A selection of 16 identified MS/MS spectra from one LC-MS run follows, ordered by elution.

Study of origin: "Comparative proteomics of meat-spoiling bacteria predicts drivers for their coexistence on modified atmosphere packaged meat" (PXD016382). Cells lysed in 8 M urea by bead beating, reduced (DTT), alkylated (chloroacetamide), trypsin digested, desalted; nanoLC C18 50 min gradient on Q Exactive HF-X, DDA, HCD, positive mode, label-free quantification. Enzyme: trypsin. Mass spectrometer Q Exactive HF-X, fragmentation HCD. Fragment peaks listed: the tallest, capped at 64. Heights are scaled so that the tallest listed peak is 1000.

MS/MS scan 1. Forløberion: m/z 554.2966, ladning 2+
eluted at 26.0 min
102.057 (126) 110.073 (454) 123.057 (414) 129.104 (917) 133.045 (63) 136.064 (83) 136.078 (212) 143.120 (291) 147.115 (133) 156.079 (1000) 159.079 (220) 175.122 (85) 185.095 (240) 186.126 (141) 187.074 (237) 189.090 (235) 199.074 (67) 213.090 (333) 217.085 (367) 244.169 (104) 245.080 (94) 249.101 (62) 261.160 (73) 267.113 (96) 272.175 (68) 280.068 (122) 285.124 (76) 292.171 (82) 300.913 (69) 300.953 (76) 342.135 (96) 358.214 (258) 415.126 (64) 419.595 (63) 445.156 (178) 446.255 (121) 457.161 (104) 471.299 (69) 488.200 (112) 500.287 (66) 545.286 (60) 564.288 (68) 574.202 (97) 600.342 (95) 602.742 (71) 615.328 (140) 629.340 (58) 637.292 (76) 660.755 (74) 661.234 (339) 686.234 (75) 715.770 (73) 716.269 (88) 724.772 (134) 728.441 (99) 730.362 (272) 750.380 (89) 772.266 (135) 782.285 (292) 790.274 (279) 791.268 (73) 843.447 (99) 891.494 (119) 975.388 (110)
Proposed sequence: SEYKELPNK, 0.99
Matched intensity: 28%; Bonds covered: 7 of 8; Source protein: Alanine--tRNA ligase (alaS, A0A1D2KAI1)
Fragment assignments:
147.115 → y(1)+
261.160 → y(2)+
358.214 → y(3)+
471.299 → y(4)+
600.342 → y(5)+
728.441 → y(6)+
446.255 → y(7)++
217.085 → b(2)+
637.292 → b(5)+
750.380 → b(6)+
129.104 → y(1)-H2O+
199.074 → b(2)-H2O+
189.090 → a(2)+
545.286 → parent-H2O++
102.057 → imm E
136.078 → imm Y

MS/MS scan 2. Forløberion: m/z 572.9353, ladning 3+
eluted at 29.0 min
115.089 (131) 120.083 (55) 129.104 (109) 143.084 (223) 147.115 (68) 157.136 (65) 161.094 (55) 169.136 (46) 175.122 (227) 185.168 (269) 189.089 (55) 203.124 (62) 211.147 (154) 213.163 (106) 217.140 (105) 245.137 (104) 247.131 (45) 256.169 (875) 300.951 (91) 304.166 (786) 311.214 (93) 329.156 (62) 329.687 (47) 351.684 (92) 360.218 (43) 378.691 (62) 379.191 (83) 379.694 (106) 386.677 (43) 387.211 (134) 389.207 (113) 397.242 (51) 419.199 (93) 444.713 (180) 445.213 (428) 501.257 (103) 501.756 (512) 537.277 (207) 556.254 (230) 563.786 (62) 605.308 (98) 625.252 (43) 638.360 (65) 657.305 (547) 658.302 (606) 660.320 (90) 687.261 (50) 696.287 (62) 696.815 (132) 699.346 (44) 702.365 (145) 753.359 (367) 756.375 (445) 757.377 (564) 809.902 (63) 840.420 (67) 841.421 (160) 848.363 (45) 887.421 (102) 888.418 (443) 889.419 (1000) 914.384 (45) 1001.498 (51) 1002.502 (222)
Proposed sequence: TSGSHGC[Carbamidomethyl]INTPPDVM[Oxidation]K, 0.90
Matched intensity: 7%; Bonds covered: 6 of 15
Fragment assignments:
147.115 → y(1)+
605.308 → y(5)+
702.365 → y(6)+
351.684 → y(6)++
189.089 → b(2)+
687.261 → b(7)+
914.384 → b(9)+
129.104 → y(1)-H2O+
638.360 → y(6)-CH4SO+
161.094 → a(2)+
Apparently also in the isolation window: AAIMVTHDER (2+), giving b(2)+ 143.084, y(1)+ 175.122, b(3)+ 256.169, y(2)+ 304.166, b(4)+ 387.211, y(4)+ 556.254, y(5)+ 657.305, y(6)+ 756.375, y(7)+ 887.421

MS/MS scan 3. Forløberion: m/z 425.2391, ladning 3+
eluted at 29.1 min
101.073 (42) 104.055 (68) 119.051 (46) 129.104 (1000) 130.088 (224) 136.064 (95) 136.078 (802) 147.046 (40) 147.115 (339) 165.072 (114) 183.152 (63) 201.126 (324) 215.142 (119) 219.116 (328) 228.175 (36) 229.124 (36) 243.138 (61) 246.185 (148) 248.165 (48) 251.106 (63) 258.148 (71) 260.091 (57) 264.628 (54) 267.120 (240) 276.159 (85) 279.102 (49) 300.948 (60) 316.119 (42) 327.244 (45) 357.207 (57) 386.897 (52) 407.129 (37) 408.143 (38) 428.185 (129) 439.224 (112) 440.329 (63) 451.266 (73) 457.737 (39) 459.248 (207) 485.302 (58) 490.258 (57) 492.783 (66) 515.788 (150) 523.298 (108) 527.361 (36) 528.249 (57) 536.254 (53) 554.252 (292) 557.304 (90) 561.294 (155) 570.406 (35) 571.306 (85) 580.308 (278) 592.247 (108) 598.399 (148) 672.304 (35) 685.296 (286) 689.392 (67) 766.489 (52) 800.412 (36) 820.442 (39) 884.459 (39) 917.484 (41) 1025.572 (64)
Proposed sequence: DLKPMKADEVK, 0.99
Matched intensity: 38%; Bonds covered: 9 of 10; Source protein: Butanediol dehydrogenase (bdhA, A0A1D2L4Z9)
Fragment assignments:
147.115 → y(1)+
246.185 → y(2)+
490.258 → y(4)+
561.294 → y(5)+
689.392 → y(6)+
820.442 → y(7)+
917.484 → y(8)+
459.248 → y(8)++
523.298 → y(9)++
386.897 → y(10)+++
229.124 → b(2)+
357.207 → b(6)++
129.104 → y(1)-H2O+
130.088 → y(1)-NH3+
228.175 → y(2)-H2O+
201.126 → a(2)+
316.119 → int ADE
104.055 → imm M

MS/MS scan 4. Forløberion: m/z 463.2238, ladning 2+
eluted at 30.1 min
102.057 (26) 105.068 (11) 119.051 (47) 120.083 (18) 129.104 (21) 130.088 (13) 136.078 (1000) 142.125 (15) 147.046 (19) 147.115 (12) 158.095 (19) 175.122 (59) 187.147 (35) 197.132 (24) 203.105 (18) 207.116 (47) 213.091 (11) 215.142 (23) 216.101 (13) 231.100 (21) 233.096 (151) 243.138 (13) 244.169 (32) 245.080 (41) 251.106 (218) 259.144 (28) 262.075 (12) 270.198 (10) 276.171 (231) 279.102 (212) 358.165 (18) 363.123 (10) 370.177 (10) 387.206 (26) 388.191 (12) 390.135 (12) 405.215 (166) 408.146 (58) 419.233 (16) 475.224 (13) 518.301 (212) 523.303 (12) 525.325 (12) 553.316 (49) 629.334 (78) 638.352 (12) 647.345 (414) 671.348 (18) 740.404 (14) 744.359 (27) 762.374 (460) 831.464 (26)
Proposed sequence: YDELETR, 0.99
Matched intensity: 84%; Bonds covered: 6 of 6; Source protein: Protein GrpE (grpE, A0A1D2LDY7)
Fragment assignments:
175.122 → y(1)+
276.171 → y(2)+
405.215 → y(3)+
518.301 → y(4)+
647.345 → y(5)+
762.374 → y(6)+
279.102 → b(2)+
408.146 → b(3)+
158.095 → y(1)-NH3+
259.144 → y(2)-NH3+
387.206 → y(3)-H2O+
388.191 → y(3)-NH3+
629.334 → y(5)-H2O+
744.359 → y(6)-H2O+
390.135 → b(3)-H2O+
251.106 → a(2)+
203.105 → int ET-CO
213.091 → int ET-H2O
215.142 → int EL-CO
231.100 → int ET
243.138 → int EL
245.080 → int DE
358.165 → int DEL
102.057 → imm E
136.078 → imm Y

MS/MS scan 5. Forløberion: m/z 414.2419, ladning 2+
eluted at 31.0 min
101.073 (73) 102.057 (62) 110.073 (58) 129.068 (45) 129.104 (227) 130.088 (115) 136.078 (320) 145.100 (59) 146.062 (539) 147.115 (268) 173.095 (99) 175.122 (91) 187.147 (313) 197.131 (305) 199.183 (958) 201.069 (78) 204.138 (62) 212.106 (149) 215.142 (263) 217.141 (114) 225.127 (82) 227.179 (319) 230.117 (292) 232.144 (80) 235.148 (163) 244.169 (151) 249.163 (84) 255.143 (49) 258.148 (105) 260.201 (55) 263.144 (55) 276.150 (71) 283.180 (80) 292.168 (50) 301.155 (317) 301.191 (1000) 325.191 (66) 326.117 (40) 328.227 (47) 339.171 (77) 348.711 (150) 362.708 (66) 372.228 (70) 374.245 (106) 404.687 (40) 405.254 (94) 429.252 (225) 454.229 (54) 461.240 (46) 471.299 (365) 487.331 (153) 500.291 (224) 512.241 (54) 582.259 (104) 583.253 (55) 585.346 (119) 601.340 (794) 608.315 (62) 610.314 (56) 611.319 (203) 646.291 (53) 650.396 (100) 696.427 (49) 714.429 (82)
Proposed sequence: ELNPNIK, 0.90
Matched intensity: 16%; Bonds covered: 5 of 6; Source protein: Glycoside hydrolase family 1 protein (CNY62_04770, A0A291C192)
Fragment assignments:
147.115 → y(1)+
260.201 → y(2)+
374.245 → y(3)+
471.299 → y(4)+
585.346 → y(5)+
129.104 → y(1)-H2O+
130.088 → y(1)-NH3+
225.127 → b(2)-H2O+
339.171 → b(3)-H2O+
102.057 → a(1)+
215.142 → a(2)+

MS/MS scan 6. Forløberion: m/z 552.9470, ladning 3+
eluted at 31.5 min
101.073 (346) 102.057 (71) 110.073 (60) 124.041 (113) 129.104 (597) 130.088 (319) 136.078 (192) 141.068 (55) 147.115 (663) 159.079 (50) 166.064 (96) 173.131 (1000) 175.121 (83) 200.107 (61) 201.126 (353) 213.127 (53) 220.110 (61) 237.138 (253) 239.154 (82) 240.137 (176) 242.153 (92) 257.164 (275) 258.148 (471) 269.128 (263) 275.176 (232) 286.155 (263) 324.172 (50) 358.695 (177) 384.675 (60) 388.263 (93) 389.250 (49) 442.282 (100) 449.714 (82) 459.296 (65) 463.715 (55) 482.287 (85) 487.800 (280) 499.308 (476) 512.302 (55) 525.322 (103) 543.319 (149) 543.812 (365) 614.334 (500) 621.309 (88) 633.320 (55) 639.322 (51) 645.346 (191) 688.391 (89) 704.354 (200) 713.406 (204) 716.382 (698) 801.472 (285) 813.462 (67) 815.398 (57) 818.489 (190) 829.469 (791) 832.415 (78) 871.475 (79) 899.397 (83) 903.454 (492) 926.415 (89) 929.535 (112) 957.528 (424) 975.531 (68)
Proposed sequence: VHSVESM[Oxidation]GTVDGPGIR, 0.99
Matched intensity: 17%; Bonds covered: 9 of 15; Source protein: Pyruvate formate-lyase-activating enzyme (pflA, A0A1D2L398)
Fragment assignments:
175.121 → y(1)+
442.282 → y(4)+
499.308 → y(5)+
614.334 → y(6)+
713.406 → y(7)+
871.475 → y(9)+
237.138 → b(2)+
324.172 → b(3)+
639.322 → b(6)+
482.287 → y(5)-NH3+
621.309 → b(6)-H2O+
384.675 → b(7)-H2O++
926.415 → b(9)-H2O+
463.715 → b(9)-H2O++
102.057 → imm E
110.073 → imm H
Apparently also in the isolation window: ERPVYALQK (2+), giving y(1)+ 147.115, y(2)+ 275.176, b(2)+ 286.155, y(3)+ 388.263, y(4)+ 459.296, b(5)+ 645.346, b(6)+ 716.382, y(7)+ 818.489, b(7)+ 829.469, b(8)+ 957.528

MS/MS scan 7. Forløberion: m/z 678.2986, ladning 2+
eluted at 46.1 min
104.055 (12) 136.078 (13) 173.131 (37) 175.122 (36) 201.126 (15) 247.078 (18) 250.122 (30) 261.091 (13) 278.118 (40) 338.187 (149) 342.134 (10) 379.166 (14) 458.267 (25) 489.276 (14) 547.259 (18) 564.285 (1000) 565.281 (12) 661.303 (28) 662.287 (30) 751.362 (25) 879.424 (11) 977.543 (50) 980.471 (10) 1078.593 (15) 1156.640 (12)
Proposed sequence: MDETQWENFR, 0.90
Matched intensity: 8%; Bonds covered: 6 of 9; Source protein: Uncharacterized protein (BTBSAS_10031, A0A1D2KNQ8)
Fragment assignments:
175.122 → y(1)+
565.281 → y(4)+
751.362 → y(5)+
879.424 → y(6)+
980.471 → y(7)+
247.078 → b(2)+
104.055 → imm M
Apparently also in the isolation window: NYTPAEIGYSLK (2+), giving b(2)+ 278.118, b(3)+ 379.166, b(5)+ 547.259, y(9)+ 977.543, y(10)+ 1078.593

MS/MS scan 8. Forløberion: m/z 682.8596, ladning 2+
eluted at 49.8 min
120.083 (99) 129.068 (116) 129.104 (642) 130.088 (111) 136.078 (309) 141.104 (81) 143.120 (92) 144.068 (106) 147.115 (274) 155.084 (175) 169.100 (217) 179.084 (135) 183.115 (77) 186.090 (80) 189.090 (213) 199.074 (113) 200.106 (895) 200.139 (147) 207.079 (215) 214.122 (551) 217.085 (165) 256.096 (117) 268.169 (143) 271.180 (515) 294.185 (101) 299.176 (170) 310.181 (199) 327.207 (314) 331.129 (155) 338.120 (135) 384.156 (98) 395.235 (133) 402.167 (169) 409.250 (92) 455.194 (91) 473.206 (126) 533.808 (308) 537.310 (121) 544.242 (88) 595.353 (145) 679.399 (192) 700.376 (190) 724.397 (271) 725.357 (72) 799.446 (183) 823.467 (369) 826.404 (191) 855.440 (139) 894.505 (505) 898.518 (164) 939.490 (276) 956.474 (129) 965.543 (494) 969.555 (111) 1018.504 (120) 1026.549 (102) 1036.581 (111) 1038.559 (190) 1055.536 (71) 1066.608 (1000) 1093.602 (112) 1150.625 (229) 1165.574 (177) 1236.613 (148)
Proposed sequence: KAFYSMLDVYK, 0.90
Matched intensity: 20%; Bonds covered: 7 of 10; Source protein: Uncharacterized protein (BTBSAS_110049, A0A1D2KJ00)
Fragment assignments:
147.115 → y(1)+
310.181 → y(2)+
409.250 → y(3)+
855.440 → y(7)+
1018.504 → y(8)+
1165.574 → y(9)+
1236.613 → y(10)+
200.139 → b(2)+
956.474 → b(8)+
1055.536 → b(9)+
129.104 → y(1)-H2O+
130.088 → y(1)-NH3+
183.115 → b(2)-NH3+
120.083 → imm F
136.078 → imm Y
Apparently also in the isolation window: DTGGAAAVESLTFK (2+), giving b(2)+ 217.085, y(2)+ 294.185, b(4)+ 331.129, y(3)+ 395.235, b(5)+ 402.167, b(6)+ 473.206, b(7)+ 544.242, y(5)+ 595.353, y(6)+ 724.397, y(7)+ 823.467, y(8)+ 894.505, y(9)+ 965.543, y(10)+ 1036.581, y(11)+ 1093.602, y(12)+ 1150.625

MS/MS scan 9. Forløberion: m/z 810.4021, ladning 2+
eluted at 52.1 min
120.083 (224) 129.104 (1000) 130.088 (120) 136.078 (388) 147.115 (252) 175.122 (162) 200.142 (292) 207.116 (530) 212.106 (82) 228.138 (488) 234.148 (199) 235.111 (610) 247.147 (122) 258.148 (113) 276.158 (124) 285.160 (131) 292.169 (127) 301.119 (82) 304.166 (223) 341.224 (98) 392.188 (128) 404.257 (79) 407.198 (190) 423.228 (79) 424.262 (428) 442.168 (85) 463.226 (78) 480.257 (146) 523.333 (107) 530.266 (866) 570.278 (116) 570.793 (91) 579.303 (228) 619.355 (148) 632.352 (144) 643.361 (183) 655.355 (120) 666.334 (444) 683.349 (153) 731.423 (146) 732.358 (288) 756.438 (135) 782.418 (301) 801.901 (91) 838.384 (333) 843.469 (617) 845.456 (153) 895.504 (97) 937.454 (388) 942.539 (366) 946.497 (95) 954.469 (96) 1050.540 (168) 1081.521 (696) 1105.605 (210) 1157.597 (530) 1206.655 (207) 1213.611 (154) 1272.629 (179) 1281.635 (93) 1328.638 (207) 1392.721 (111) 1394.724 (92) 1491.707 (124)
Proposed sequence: KYDYIVGDWGFEK, 0.99
Matched intensity: 37%; Bonds covered: 11 of 12; Source protein: DUF1027 domain-containing protein (BTBSAS_10106, A0A1D2LL36)
Fragment assignments:
147.115 → y(1)+
276.158 → y(2)+
423.228 → y(3)+
480.257 → y(4)+
666.334 → y(5)+
838.384 → y(7)+
937.454 → y(8)+
1050.540 → y(9)+
1213.611 → y(10)+
1328.638 → y(11)+
1491.707 → y(12)+
292.169 → b(2)+
407.198 → b(3)+
683.349 → b(5)+
782.418 → b(6)+
954.469 → b(8)+
129.104 → y(1)-H2O+
130.088 → y(1)-NH3+
258.148 → y(2)-H2O+
463.226 → y(4)-NH3+
655.355 → a(5)+
392.188 → int DYI
442.168 → int YDY
120.083 → imm F
136.078 → imm Y
Apparently also in the isolation window: LNGETYVSLIPEER (2+), giving y(1)+ 175.122, b(2)+ 228.138, b(3)+ 285.160, y(2)+ 304.166, y(4)+ 530.266, y(6)+ 756.438, y(7)+ 843.469, y(8)+ 942.539, y(9)+ 1105.605, y(10)+ 1206.655, y(12)+ 1392.721

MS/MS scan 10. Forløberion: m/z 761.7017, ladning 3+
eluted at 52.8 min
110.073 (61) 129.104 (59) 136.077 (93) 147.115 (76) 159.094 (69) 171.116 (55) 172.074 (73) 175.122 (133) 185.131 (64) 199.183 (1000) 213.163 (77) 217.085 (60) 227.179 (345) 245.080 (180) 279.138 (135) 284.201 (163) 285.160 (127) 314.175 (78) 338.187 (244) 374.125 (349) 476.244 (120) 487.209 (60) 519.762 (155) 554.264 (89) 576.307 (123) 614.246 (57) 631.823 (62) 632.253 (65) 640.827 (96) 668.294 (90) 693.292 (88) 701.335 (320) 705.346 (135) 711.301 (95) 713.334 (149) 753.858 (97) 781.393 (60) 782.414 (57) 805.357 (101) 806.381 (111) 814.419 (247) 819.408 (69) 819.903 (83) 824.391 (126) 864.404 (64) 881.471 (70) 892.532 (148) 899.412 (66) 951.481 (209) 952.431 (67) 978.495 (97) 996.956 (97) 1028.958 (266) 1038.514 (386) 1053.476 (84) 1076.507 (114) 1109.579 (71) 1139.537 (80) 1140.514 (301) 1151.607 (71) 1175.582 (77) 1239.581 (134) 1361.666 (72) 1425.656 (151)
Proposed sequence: ILGSDADSVWVSTFHSM[Oxidation]C[Carbamidomethyl]VR, 0.99
Matched intensity: 43%; Bonds covered: 12 of 19; Source protein: ATP-dependent DNA helicase (pcrA, A0A2X0S2N2)
Fragment assignments:
175.122 → y(1)+
668.294 → y(5)+
805.357 → y(6)+
952.431 → y(7)+
1053.476 → y(8)+
1140.514 → y(9)+
1239.581 → y(10)+
1425.656 → y(11)+
713.334 → y(11)++
806.381 → y(13)++
899.412 → y(15)++
1028.958 → y(18)++
227.179 → b(2)+
284.201 → b(3)+
1175.582 → y(10)-CH4SO+
1361.666 → y(11)-CH4SO+
753.858 → y(12)-H2O++
996.956 → y(18)-CH4SO++
1076.507 → y(19)-H2O++
199.183 → a(2)+
110.073 → imm H
159.094 → imm W

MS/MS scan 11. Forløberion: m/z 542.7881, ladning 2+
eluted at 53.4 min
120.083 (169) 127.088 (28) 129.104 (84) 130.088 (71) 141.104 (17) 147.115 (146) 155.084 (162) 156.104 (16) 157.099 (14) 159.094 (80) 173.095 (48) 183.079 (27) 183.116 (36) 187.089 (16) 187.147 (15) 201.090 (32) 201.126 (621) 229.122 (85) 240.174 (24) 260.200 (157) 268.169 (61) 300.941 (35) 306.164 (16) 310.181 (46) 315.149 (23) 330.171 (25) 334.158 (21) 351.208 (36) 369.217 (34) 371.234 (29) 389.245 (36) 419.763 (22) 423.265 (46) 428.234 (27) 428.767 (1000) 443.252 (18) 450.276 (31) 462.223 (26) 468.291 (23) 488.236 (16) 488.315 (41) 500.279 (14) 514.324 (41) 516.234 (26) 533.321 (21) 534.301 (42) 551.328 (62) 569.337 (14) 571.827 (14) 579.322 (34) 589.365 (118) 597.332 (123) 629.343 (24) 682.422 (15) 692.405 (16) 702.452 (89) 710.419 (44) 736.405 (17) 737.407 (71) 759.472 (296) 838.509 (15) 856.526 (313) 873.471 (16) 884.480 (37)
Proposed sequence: EAFWQLYK, 0.90
Matched intensity: 20%; Bonds covered: 6 of 7; Source protein: Putative competence-damage inducible protein (cinA, A0A1D2L7N7)
Fragment assignments:
147.115 → y(1)+
310.181 → y(2)+
423.265 → y(3)+
551.328 → y(4)+
737.407 → y(5)+
884.480 → y(6)+
201.090 → b(2)+
129.104 → y(1)-H2O+
130.088 → y(1)-NH3+
534.301 → y(4)-NH3+
183.079 → b(2)-H2O+
516.234 → b(4)-H2O+
173.095 → a(2)+
120.083 → imm F
159.094 → imm W

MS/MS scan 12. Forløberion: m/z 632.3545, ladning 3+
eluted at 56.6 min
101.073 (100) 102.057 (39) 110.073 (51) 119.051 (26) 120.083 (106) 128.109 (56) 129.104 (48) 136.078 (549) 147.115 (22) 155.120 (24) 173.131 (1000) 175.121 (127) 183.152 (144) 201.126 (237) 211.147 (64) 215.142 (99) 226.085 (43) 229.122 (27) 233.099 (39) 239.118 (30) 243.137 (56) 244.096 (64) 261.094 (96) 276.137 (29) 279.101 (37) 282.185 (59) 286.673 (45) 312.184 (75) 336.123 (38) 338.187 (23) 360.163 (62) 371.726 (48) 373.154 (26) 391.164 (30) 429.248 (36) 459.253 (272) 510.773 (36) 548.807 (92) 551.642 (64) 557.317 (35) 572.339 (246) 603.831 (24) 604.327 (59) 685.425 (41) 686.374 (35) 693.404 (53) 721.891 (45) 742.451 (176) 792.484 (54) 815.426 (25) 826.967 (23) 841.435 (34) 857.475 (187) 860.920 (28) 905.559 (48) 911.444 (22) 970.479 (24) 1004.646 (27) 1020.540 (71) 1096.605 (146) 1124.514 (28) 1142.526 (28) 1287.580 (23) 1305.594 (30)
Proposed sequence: IEPIAFQPALENHLFR, 0.90
Matched intensity: 24%; Bonds covered: 6 of 15
Fragment assignments:
175.121 → y(1)+
572.339 → y(4)+
286.673 → y(4)++
815.426 → y(6)+
1096.605 → y(9)+
548.807 → y(9)++
721.891 → y(12)++
826.967 → y(14)++
551.642 → y(14)+++
243.137 → b(2)+
603.831 → y(10)-H2O++
604.327 → y(10)-NH3++
215.142 → a(2)+
101.073 → imm Q
102.057 → imm E
110.073 → imm H
120.083 → imm F

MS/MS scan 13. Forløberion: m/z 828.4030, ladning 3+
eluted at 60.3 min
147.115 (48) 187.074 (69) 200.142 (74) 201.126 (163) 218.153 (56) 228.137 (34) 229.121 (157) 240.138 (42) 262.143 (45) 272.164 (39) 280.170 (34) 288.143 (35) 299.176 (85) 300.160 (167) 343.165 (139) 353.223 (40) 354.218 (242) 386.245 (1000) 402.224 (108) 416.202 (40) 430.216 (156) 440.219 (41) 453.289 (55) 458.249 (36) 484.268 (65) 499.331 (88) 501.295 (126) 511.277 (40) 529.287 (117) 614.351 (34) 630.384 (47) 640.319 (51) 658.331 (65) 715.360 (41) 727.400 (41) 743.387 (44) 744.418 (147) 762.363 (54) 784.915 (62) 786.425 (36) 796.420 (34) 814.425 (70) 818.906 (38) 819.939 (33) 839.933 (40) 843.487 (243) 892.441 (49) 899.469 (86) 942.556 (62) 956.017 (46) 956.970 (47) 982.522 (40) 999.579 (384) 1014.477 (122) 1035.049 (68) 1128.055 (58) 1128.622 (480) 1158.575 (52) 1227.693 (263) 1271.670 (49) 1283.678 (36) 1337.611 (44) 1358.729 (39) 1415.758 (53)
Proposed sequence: VENIDEFLSVAQQFEKDNDDK, 0.90
Matched intensity: 14%; Bonds covered: 10 of 20; Source protein: ATP-dependent DNA helicase (pcrA, A0A2X0S2N2)
Fragment assignments:
147.115 → y(1)+
262.143 → y(2)+
1337.611 → y(11)+
762.363 → y(13)++
818.906 → y(14)++
892.441 → y(15)++
956.970 → y(16)++
1014.477 → y(17)++
229.121 → b(2)+
343.165 → b(3)+
201.126 → a(2)+

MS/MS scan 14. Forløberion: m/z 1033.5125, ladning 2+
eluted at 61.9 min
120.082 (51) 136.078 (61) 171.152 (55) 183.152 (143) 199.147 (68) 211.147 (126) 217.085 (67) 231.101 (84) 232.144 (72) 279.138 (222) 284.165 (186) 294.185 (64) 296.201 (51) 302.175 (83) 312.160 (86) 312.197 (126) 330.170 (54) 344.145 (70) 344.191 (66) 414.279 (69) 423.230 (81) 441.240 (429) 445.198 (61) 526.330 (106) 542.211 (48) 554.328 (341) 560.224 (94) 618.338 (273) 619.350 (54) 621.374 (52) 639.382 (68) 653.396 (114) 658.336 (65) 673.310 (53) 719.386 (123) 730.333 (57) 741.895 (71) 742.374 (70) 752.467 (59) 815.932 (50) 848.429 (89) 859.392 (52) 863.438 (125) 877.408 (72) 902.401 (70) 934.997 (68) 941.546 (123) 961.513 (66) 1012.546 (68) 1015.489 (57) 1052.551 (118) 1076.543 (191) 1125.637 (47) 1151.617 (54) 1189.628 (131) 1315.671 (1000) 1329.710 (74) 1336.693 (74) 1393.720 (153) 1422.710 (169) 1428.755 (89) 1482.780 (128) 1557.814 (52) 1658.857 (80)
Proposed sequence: DTLDDLGFIDIETPM[Oxidation]LNK, 0.90
Matched intensity: 33%; Bonds covered: 12 of 17; Source protein: Aspartate--tRNA ligase (aspS, A0A1D2K775)
Fragment assignments:
618.338 → y(5)+
719.386 → y(6)+
848.429 → y(7)+
961.513 → y(8)+
1076.543 → y(9)+
1189.628 → y(10)+
1336.693 → y(11)+
1393.720 → y(12)+
217.085 → b(2)+
330.170 → b(3)+
445.198 → b(4)+
560.224 → b(5)+
673.310 → b(6)+
730.333 → b(7)+
877.408 → b(8)+
1012.546 → y(9)-CH4SO+
312.160 → b(3)-H2O+
542.211 → b(5)-H2O+
859.392 → b(8)-H2O+
302.175 → a(3)+
441.240 → int IETP
120.082 → imm F

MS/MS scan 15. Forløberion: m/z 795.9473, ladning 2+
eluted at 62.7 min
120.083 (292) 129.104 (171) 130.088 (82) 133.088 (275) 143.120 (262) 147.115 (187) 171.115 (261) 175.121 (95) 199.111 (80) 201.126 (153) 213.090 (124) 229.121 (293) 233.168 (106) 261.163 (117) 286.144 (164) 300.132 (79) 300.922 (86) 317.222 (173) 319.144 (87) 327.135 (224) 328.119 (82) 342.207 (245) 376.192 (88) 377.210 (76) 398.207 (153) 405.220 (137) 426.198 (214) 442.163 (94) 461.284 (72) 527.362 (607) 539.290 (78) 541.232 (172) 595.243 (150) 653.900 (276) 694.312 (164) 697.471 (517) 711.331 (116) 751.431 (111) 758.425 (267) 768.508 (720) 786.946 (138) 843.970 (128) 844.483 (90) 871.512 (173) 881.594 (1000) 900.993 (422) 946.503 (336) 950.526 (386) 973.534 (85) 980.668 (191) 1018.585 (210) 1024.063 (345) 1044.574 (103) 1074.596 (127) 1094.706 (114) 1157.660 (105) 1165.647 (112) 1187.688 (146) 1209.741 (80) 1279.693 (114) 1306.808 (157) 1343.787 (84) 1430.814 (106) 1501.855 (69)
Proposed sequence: TPLNFFIGGQILDR, 0.90
Matched intensity: 14%; Bonds covered: 7 of 13
Fragment assignments:
175.121 → y(1)+
758.425 → y(7)+
871.512 → y(8)+
1018.585 → y(9)+
1165.647 → y(10)+
1279.693 → y(11)+
199.111 → b(2)+
171.115 → a(2)+
786.946 → parent-H2O++
120.083 → imm F
Apparently also in the isolation window: GIDPDNVLAGLPIGIK (2+), giving y(1)+ 147.115, b(3)+ 286.144, y(3)+ 317.222, y(5)+ 527.362, y(7)+ 697.471, y(8)+ 768.508, y(9)+ 881.594, y(10)+ 980.668, y(11)+ 1094.706, y(12)+ 1209.741

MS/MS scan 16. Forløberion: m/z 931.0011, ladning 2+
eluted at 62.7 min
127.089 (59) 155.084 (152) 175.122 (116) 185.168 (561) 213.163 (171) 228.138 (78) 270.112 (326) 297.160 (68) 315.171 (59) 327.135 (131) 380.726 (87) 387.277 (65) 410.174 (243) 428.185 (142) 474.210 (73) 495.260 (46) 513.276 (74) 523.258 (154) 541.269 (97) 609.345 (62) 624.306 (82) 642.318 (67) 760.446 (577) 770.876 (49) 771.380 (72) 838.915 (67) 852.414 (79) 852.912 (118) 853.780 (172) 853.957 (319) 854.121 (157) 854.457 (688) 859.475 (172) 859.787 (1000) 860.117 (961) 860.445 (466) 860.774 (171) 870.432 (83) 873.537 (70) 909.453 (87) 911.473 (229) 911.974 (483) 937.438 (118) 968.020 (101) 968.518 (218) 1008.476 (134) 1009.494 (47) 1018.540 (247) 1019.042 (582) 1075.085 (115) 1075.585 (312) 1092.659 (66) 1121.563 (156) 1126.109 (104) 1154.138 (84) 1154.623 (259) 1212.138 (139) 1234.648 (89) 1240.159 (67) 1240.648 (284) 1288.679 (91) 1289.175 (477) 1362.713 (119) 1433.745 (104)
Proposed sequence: GIGSIAGAILAGDQDFIDK, 0.90
Matched intensity: 8%; Bonds covered: 8 of 18
Fragment assignments:
937.438 → y(8)+
1008.476 → y(9)+
1121.563 → y(10)+
1234.648 → y(11)+
1362.713 → y(13)+
1433.745 → y(14)+
228.138 → b(3)+
315.171 → b(4)+
297.160 → b(4)-H2O+
609.345 → b(8)-H2O+